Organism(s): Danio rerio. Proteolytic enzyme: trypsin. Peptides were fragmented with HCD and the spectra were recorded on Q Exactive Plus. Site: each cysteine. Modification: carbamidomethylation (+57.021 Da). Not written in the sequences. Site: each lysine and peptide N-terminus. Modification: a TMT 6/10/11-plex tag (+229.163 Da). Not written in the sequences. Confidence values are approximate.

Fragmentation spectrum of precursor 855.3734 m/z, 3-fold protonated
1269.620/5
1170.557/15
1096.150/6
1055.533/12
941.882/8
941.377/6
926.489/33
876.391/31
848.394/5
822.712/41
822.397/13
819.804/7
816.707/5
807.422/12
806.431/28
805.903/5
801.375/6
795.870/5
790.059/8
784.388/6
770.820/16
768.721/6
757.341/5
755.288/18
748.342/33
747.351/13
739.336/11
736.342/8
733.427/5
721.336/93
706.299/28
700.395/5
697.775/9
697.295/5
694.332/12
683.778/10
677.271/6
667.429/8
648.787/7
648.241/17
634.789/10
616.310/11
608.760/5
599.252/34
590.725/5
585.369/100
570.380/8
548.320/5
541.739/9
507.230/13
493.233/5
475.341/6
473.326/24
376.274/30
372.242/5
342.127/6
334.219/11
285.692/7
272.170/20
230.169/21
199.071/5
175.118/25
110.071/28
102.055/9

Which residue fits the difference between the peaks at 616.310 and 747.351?
Between the peaks lies a gap of 131.041, matching methionine (M), for which the residue mass is 131.040.

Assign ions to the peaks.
{"y1": 175.118, "y5": 585.369, "y6": 700.395, "y8": 926.489, "y9": 1055.533, "y10": 1170.557, "y11": 1269.620, "b3": 616.310, "b4": 747.351, "b5": 876.391, "b6 2+": 507.230, "b7 2+": 590.725, "b8 2+": 648.241, "b9 2+": 697.775, "b10 2+": 755.288, "b11 2+": 819.804, "y14-H3PO4 2+": 795.870, "b7-H3PO4 2+": 541.739, "b8-H3PO4 2+": 599.252, "b9-H3PO4 2+": 648.787, "b10-H3PO4 2+": 706.299, "b11-H3PO4 2+": 770.820, "b14-H3PO4 2+": 941.377, "a5": 848.394, "prec-H3PO4 3+": 822.712, "internal DEP": 342.127, "immonium E": 102.055, "immonium H": 110.071, "whole tag": 230.169, "b14-H3PO4 2+ isotope": 941.882}

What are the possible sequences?
EEQMEHS[Phospho]DVDEPEDPSLLR
Certainty: 99%

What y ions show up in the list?
y1, y5, y6, y8, y9, y10 and y11.

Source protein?
Transmembrane anterior posterior transformation protein 1 homolog isoform X1 (tapt1a, A0A8M3AGX4), residues 56 to 74.

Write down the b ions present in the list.
b3, b4, b5, b6, b7, b8, b9, b10 and b11.

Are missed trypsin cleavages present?
Missed sites: 0.